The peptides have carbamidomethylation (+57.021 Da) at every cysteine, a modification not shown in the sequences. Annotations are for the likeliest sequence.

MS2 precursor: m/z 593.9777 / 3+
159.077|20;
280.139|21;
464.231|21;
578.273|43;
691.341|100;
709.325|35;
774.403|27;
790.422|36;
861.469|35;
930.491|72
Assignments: 578.273 = y5+, 790.422 = y7+, 709.325 = b8+, 861.469 = y8+, 280.139 = b3+, 464.231 = y4+, 159.077 = internal AS
Best match: AAHVADGSPLAVLNASMR
Posterior probability: 90%
Modifications: none | Chemical formula: C75H126N24O24S | Calculated monoisotopic mass: 1778.9098 Da | Protein match: Phenylalanine--tRNA ligase alpha subunit (pheS, A0A4Y4B6A5) | Protein positions: 45-62 | Observed mass: 1778.911 Da | Stretches of unproven order: A1-H3, V4-S8, P9-L10, V12-L13, A15-R18

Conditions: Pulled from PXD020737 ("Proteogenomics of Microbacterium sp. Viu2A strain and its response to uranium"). Sample: Microbacterium sp. Conditions of this sample: strain: Viu2A. The protein sample was treated with trypsin for digestion. The experiment used Q Exactive HF as its mass spectrometer.